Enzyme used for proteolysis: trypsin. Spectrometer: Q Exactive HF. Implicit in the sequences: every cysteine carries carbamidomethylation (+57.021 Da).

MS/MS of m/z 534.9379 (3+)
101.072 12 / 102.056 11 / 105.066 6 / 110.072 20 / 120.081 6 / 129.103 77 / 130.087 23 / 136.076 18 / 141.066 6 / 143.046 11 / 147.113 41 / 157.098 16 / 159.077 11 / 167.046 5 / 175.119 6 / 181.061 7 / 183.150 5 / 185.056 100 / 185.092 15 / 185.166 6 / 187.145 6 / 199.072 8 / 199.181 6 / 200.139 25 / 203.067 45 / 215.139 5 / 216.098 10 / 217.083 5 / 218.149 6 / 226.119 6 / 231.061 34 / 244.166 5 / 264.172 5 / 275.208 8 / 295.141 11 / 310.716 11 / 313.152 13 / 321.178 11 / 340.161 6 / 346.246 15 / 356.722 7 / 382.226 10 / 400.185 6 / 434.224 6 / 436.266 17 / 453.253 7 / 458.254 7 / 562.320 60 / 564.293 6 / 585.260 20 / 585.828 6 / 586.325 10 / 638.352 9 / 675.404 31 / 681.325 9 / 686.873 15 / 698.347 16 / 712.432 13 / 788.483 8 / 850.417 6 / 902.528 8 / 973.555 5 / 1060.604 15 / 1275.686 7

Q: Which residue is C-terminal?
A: K, lysine.

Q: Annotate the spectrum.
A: 147.113 y1 +K, 275.208 y2 +K, 346.246 y3 +A, 562.320 y5 +SE, 675.404 y6 +L, 788.483 y7 +L, 902.528 y8 +N, 973.555 y9 +A, 1060.604 y10 +S, 1275.686 y12 +SQ, 638.352 y12^2+, 686.873 y13^2+ +P, 231.061 b2 +DD, 129.103 y1-H2O, 130.087 y1-NH3, 458.254 y4-NH3, 585.828 y11-H2O^2+, 586.325 y11-NH3^2+, 203.067 a2, 295.141 internal-PSQ-H2O, 313.152 internal-PSQ, 400.185 internal-PSQS, 585.260 internal-PSQSAN, 101.072 imm(Q), 102.056 imm(E)

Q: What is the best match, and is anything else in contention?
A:
* DDPSQSANLLSEAKK (near certain)

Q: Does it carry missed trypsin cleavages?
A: 1 missed, following K14.

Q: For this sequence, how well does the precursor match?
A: With a calculated m/z of 534.9372, the error comes to +1.4 ppm.

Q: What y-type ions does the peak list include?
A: y1, y2, y3, y5, y6, y7, y8, y9, y10, y12 and y13.